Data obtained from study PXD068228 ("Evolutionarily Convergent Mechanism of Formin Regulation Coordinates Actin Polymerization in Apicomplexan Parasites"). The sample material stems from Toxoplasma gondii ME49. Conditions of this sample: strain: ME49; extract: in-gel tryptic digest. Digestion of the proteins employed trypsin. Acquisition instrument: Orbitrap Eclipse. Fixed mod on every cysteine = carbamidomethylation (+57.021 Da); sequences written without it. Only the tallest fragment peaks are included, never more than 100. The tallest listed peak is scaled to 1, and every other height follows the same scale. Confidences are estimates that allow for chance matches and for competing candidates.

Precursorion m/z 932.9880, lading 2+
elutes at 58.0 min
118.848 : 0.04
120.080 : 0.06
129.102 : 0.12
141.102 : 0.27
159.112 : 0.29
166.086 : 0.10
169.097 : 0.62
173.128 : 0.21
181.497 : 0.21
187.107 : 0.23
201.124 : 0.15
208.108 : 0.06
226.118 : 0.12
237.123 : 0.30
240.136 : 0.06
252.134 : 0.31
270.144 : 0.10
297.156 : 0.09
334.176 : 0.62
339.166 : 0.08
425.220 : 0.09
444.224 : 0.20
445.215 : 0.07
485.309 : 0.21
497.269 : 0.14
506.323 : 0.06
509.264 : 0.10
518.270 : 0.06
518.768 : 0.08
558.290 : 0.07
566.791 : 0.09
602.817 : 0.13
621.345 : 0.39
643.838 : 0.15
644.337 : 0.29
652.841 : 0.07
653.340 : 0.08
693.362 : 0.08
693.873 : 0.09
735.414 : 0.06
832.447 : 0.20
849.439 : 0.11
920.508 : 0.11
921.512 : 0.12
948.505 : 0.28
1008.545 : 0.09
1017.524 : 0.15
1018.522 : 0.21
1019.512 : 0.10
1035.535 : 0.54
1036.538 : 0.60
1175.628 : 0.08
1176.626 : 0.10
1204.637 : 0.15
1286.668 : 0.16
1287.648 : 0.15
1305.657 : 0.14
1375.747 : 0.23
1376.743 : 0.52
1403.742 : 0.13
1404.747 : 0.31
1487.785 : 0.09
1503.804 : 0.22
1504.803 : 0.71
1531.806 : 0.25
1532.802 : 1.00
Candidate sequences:
1. RHLVDNNVSPATVQPAF	near certain
PTMs: none | Chemical formula: C82H129N25O25 | Calculated mass: 1863.9591 Da | Mass error: +1.2 ppm
Matched peaks:
120.080	F immonium
166.086	y1
237.123	y2
252.134	int PAT-H2O
270.144	int PAT
297.156	int QPA
334.176	y3
444.224	y4-H2O
445.215	y4-NH3
497.269	int PATVQ
506.323	b4
509.264	b9-H2O 2+
518.270	b9 2+
558.290	b10-NH3 2+
566.791	b10 2+
621.345	b5
643.838	b12-H2O 2+
644.337	y6-H2O
652.841	b12 2+
653.340	b12 2+ M+1
693.362	b13-H2O 2+
849.439	b7
920.508	a8
921.512	a8 M+1
948.505	b8
1017.524	b9-H2O
1018.522	b9-NH3
1035.535	b9
1036.538	b9 M+1
1286.668	b12-H2O
1287.648	b12-NH3
1375.747	a13
1403.742	b13
1503.804	a14
1531.806	b14